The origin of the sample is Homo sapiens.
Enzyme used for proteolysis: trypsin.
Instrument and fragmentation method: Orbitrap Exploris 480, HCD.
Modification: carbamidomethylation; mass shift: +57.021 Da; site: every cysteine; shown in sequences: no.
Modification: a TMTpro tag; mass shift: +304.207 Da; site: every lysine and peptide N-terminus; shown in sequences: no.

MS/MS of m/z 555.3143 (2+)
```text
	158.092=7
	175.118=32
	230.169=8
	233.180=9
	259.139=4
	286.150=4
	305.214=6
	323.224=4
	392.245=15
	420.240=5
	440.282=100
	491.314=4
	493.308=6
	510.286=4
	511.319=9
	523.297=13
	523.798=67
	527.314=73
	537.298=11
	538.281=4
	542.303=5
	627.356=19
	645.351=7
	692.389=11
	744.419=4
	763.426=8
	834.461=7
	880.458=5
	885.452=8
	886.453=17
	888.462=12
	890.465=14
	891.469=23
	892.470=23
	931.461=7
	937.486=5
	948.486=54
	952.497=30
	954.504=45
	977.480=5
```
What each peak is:
ion	m/z
y1	175.118
b1	392.245
b2	491.314
b4	692.389
b5	763.426
b6	834.461
y1-NH3	158.092
y2-NH3	259.139
tag ion	305.214
Best hit: SVSNAATR [fairly high, 90%]
Modifications: only the fixed ones | Formula: C39[13C]7H81N13[15N]2O16 | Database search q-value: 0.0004 | Species: Homo sapiens | Neutral mass: 1108.614 Da | Stretches of unproven order: S3-N4